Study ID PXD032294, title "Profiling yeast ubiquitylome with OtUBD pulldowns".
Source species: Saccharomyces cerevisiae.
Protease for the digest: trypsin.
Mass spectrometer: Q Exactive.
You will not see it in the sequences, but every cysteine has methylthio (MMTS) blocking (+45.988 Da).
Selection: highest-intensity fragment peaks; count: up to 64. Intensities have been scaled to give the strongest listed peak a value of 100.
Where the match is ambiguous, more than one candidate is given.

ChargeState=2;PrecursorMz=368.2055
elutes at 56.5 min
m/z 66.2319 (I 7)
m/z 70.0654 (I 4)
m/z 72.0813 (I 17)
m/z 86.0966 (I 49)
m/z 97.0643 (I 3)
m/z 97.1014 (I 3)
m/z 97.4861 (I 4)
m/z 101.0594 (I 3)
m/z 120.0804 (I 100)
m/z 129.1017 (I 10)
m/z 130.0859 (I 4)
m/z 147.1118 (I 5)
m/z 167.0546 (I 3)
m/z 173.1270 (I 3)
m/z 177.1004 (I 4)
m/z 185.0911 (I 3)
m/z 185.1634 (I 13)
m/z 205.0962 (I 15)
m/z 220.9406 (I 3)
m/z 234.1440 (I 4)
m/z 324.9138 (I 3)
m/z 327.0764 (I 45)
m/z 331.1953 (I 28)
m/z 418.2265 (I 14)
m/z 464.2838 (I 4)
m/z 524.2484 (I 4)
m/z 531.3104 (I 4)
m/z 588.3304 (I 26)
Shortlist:
1. FGLSPSK [0.99]
PTMs: none
Elemental formula: C34H54N8O10
Share of listed intensity explained: 70%
Bonds covered: 6 of 6
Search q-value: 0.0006
Source protein: Cell division control protein 48 (CDC48, P25694)
Matched peaks: Imm-P 70.0654, Imm-L/I 86.0966, Imm-F 120.0804, y1-H2O 129.1017, y1-NH3 130.0859, y1 147.1118, a2 177.1004, SP internal 185.0911, b2 205.0962, y2 234.1440, y3 331.1953, y4 418.2265, y5 531.3104, y6 588.3304